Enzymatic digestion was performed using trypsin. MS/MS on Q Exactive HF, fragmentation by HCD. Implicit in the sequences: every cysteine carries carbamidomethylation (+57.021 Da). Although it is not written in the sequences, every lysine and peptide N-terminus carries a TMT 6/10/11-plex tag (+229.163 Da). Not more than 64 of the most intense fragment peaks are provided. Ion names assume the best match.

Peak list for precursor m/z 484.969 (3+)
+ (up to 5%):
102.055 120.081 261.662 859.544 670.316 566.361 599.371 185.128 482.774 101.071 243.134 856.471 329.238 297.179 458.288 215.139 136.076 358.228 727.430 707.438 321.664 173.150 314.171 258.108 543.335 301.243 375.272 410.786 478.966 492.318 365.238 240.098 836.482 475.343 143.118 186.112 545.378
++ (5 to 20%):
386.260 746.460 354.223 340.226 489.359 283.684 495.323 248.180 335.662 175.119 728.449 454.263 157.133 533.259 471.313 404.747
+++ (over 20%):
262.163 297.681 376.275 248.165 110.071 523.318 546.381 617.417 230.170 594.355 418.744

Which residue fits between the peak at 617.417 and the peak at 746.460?
The separation is 129.043, consistent with glutamate (E) at residue mass 129.043.

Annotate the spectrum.
376.275	y1 +K
489.359	y2 +L
546.381	y3 +G
617.417	y4 +A
746.460	y5 +E
859.544	y6 +L
329.238	b1 +V
386.260	b2 +G
523.318	b3 +H
262.163	b3++
594.355	b4 +A
297.681	b4++
707.438	b5 +L
354.223	b5++
836.482	b6 +E
418.744	b6++
454.263	b7++ +A
482.774	b8++ +G
728.449	y5-H2O
301.243	a1
495.323	a3
566.361	a4
478.966	p-H2O+++
157.133	internal AL-CO
185.128	internal AL
215.139	internal LE-CO
240.098	internal EAG-H2O
243.134	internal LE
258.108	internal EAG
314.171	internal ALE
102.055	imm E
110.071	imm H
230.170	tag ion

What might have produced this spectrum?
  VGHALEAGLK, confident, 99%

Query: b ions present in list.
b1, b2, b3, b4, b5, b6, b7 and b8.

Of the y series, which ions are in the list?
y1, y2, y3, y4, y5 and y6.

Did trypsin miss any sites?
None present.

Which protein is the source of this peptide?
Triosephosphate isomerase (E2IQA7), residues 113 to 122.